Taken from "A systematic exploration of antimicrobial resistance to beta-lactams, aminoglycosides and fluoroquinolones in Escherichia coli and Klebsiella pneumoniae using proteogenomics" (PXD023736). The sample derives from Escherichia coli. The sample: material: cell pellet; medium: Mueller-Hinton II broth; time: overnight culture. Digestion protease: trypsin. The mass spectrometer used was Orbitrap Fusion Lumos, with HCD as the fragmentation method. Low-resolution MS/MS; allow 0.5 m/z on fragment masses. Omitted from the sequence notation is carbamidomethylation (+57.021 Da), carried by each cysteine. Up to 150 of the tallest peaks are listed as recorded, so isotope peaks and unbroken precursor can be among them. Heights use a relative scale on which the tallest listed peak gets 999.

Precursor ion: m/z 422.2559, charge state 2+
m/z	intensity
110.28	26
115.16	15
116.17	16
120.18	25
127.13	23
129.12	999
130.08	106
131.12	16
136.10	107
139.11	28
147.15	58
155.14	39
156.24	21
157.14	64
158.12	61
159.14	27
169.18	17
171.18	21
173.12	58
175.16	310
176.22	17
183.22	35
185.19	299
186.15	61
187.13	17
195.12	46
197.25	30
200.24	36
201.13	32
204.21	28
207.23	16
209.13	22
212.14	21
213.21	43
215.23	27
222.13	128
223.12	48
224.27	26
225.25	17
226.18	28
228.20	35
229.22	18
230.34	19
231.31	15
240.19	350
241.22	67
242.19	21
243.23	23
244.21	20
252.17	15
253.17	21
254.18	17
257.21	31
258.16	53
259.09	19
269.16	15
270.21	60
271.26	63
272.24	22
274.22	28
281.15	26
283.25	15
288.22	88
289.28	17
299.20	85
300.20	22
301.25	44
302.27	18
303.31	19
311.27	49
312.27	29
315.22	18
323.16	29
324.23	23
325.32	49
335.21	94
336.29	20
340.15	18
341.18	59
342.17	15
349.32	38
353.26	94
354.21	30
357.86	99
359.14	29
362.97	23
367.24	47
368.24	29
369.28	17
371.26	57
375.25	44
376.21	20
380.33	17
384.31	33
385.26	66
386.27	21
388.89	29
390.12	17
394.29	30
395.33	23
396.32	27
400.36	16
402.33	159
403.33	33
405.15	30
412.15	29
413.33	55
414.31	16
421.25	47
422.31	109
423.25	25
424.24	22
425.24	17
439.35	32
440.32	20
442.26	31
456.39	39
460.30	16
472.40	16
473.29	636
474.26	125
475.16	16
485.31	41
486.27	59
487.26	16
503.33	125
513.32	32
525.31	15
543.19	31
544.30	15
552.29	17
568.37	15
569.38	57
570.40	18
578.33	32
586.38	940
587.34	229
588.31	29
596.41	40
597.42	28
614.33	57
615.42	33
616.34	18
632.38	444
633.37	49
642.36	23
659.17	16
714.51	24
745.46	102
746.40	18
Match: EKLANLR
Conf.: secure
Monoisotopic mass: 842.4974 Da
Matched intensity: 37%
Cleavages seen: 6 of 6
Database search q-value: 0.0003
Protein match: Lysine--tRNA ligase (lysS, Q8XD57)
Location: 24-30
Species: Escherichia coli
Observed mass: 842.497 Da
Residues whose order the peaks leave open: none
Fragment ions:
- 175.16: y1
- 288.22: y2
- 402.33: y3
- 473.29: y4
- 586.38: y5
- 714.51: y6
- 357.86: y6 2+
- 258.16: b2
- 371.26: b3
- 442.26: b4
- 335.21: b6 2+
- 157.14: y1-H2O
- 385.26: y3-NH3
- 569.38: y5-NH3
- 240.19: b2-H2O
- 353.26: b3-H2O
- 386.27: y3-NH3 13C
- 403.33: y3 13C
- 474.26: y4 13C
- 570.40: y5-NH3 13C
- 587.34: y5 13C